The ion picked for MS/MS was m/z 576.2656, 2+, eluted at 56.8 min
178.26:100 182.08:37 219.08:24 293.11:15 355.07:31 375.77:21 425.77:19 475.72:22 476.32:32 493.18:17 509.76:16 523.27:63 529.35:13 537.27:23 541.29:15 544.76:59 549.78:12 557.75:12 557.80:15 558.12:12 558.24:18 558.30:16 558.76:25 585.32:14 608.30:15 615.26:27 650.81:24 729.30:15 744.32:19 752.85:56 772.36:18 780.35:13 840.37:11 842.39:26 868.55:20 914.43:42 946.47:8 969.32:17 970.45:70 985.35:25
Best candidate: EEIGDANLQY 0.99
Formula: C49H74N12O20; Calculated mass: 1150.5142 Da; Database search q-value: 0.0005; Protein match: Cytoplasmic dynein 2 heavy chain 1 (DYNC2H1, Q8NCM8); Residues: 964-973; Organism: Homo sapiens; Order not fixed by the main ion series: E1-I3, G4-D5
Peak labels: 182.08 y1 | 293.11 y2-NH3 | 537.27 y4 | 608.30 y5 | 615.26 b6 | 729.30 b7 | 780.35 y7 | 842.39 b8 | 970.45 b9

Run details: In terms of species, the sample is from Homo sapiens. Sample conditions: material: brain tumor tissue; clinical group: medulloblastoma; extract: HLA class I immunoprecipitation (W6/32). Sample preparation did not include digestion with a protease. Recorded with CID fragmentation (instrument: Orbitrap Fusion Lumos).